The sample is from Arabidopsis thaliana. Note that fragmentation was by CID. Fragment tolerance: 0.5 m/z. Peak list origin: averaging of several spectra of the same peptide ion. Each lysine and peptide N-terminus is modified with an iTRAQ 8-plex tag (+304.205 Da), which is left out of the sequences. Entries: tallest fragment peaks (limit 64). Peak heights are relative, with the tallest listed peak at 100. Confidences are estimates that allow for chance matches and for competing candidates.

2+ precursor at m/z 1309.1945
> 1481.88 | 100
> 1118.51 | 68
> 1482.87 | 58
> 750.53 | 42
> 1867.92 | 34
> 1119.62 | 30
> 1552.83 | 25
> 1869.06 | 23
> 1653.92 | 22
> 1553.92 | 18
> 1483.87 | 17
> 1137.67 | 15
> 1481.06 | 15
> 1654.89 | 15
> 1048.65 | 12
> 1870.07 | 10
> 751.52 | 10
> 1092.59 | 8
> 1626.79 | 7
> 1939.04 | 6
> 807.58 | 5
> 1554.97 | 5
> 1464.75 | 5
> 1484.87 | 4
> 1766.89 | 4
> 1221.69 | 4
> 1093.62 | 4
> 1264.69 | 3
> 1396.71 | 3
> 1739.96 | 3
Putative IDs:
  AATSDTLTAPYNDLEAVEK	fairly confident
Elemental formula: C100[13C]14H185N27[15N]2O40
Fragment annotation:
> 1481.88 | 100 (y10+)
> 1118.51 | 68 (none)
> 1482.87 | 58 (y10+ isotope)
> 750.53 | 42 (y4+)
> 1867.92 | 34 (y14+ or b15+)
> 1119.62 | 30 (none)
> 1552.83 | 25 (y11+)
> 1869.06 | 23 (none)
> 1653.92 | 22 (y12+)
> 1553.92 | 18 (y11+ isotope)
> 1483.87 | 17 (none)
> 1137.67 | 15 (none)
> 1481.06 | 15 (none)
> 1654.89 | 15 (y12+ isotope)
> 1048.65 | 12 (b8-NH3+)
> 1870.07 | 10 (none)
> 751.52 | 10 (y4+ isotope)
> 1092.59 | 8 (none)
> 1626.79 | 7 (none)
> 1939.04 | 6 (b16+)
> 807.58 | 5 (none)
> 1554.97 | 5 (none)
> 1464.75 | 5 (y10-NH3+)
> 1484.87 | 4 (none)
> 1766.89 | 4 (y13+)
> 1221.69 | 4 (y8+)
> 1093.62 | 4 (none)
> 1264.69 | 3 (none)
> 1396.71 | 3 (b11+)
> 1739.96 | 3 (none)